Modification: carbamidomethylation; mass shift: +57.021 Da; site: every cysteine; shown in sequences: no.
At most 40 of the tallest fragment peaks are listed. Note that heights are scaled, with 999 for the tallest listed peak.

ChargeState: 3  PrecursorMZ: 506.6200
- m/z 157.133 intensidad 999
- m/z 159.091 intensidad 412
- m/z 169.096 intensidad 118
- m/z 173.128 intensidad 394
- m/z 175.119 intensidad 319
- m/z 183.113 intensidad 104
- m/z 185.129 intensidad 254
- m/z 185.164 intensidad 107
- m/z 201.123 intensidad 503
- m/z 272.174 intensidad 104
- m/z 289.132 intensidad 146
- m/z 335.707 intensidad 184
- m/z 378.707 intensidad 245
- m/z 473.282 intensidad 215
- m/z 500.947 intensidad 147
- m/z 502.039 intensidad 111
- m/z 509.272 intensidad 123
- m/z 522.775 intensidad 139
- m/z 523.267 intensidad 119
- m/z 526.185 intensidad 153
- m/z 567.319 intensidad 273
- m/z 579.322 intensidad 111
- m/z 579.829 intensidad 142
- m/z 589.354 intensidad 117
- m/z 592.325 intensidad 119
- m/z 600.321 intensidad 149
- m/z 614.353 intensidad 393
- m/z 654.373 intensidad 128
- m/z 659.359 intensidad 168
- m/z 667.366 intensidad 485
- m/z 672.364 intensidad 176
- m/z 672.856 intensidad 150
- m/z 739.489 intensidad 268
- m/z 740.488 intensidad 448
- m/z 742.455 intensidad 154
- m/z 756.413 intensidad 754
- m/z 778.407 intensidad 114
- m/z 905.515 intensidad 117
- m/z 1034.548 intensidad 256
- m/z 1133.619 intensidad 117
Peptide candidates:
1. ALSLVEYKPELQK (prob. 0.99)
PTMs: none
Molecular formula: C70H116N16O21
Calculated monoisotopic mass: 1516.8501 Da
Share of listed intensity explained: 35%
Cleavages seen: 6 of 12
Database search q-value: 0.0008
Protein match: Structural maintenance of chromosomes protein (Smc2, A0A9J7JAN7)
Position in protein: 606-618
Taxon: Cricetulus griseus
Observed mass: 1516.838 Da
Stretches of unproven order: A1-L2, S3-L4, P9-K13
Interpreted peaks:
- m/z 157.133 intensidad 999 = a(2)
- m/z 159.091 intensidad 412 = none
- m/z 169.096 intensidad 118 = none
- m/z 173.128 intensidad 394 = none
- m/z 175.119 intensidad 319 = none
- m/z 183.113 intensidad 104 = none
- m/z 185.129 intensidad 254 = b(2)
- m/z 185.164 intensidad 107 = none
- m/z 201.123 intensidad 503 = none
- m/z 272.174 intensidad 104 = none
- m/z 289.132 intensidad 146 = none
- m/z 335.707 intensidad 184 = none
- m/z 378.707 intensidad 245 = none
- m/z 473.282 intensidad 215 = none
- m/z 500.947 intensidad 147 = parent-NH3^3+
- m/z 502.039 intensidad 111 = none
- m/z 509.272 intensidad 123 = y(8)-NH3^2+
- m/z 522.775 intensidad 139 = none
- m/z 523.267 intensidad 119 = none
- m/z 526.185 intensidad 153 = none
- m/z 567.319 intensidad 273 = y(9)^2+
- m/z 579.322 intensidad 111 = none
- m/z 579.829 intensidad 142 = none
- m/z 589.354 intensidad 117 = none
- m/z 592.325 intensidad 119 = none
- m/z 600.321 intensidad 149 = none
- m/z 614.353 intensidad 393 = y(5)
- m/z 654.373 intensidad 128 = none
- m/z 659.359 intensidad 168 = none
- m/z 667.366 intensidad 485 = y(11)^2+
- m/z 672.364 intensidad 176 = none
- m/z 672.856 intensidad 150 = none
- m/z 739.489 intensidad 268 = none
- m/z 740.488 intensidad 448 = none
- m/z 742.455 intensidad 154 = y(6)
- m/z 756.413 intensidad 754 = none
- m/z 778.407 intensidad 114 = none
- m/z 905.515 intensidad 117 = y(7)
- m/z 1034.548 intensidad 256 = y(8)
- m/z 1133.619 intensidad 117 = y(9)

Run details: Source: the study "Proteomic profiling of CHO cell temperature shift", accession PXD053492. Sample source (organism): Cricetulus griseus. Sample conditions: strain: CHO-K1 (monoclonal antibody producing); material: cells; medium: SFM-II; treatment: temperature shift to 31 °C. The proteins underwent trypsin digestion. Which instrument and fragmentation? Orbitrap Eclipse and HCD.